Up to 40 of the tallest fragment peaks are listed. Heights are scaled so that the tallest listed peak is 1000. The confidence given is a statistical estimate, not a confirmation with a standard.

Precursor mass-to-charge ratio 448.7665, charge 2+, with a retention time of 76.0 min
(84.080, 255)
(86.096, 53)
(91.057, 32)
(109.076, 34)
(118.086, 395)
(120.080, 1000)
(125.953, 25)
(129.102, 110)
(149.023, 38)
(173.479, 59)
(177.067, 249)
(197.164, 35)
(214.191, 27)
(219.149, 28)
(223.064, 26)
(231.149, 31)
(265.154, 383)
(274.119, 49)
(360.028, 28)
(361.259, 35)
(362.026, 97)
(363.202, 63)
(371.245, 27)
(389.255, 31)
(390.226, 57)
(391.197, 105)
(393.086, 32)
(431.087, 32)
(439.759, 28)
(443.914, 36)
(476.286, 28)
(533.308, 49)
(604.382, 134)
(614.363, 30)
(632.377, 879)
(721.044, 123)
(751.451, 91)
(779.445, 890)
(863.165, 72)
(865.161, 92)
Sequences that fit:
* KIFSGVFV | 99%
Modified residues: none
Molecular formula: C45H69N9O10
Monoisotopic mass: 895.5167 Da
Precursor error: +1.9 ppm
Intensity explained: 78%
Bonds covered: 5 of 7
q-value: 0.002
Protein's organism: Homo sapiens
Residues the ladder does not order: K1-F3
Labelled peaks:
118.086	y(1)+
265.154	y(2)+
389.255	b(3)+
476.286	b(4)+
533.308	b(5)+
632.377	b(6)+
779.445	b(7)+
390.226	b(7)++
371.245	b(3)-H2O+
614.363	b(6)-H2O+
214.191	a(2)+
361.259	a(3)+
604.382	a(6)+
751.451	a(7)+
439.759	precursor-H2O++
391.197	int(FSGV)
84.080	imm(K-NH3)
86.096	imm(L/I)
120.080	imm(F)

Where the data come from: Species sampled: Homo sapiens. Experimental condition: run type: fraction series; strain: SK-N-MC expressing HLA-A*02:01; material: cells; health: Ewing sarcoma; treatment: untreated; extract: HLA class I peptides (bb7.2 immunoprecipitation); fraction: 9. Proteolytic digestion was not part of the sample preparation. Recorded on Orbitrap Fusion.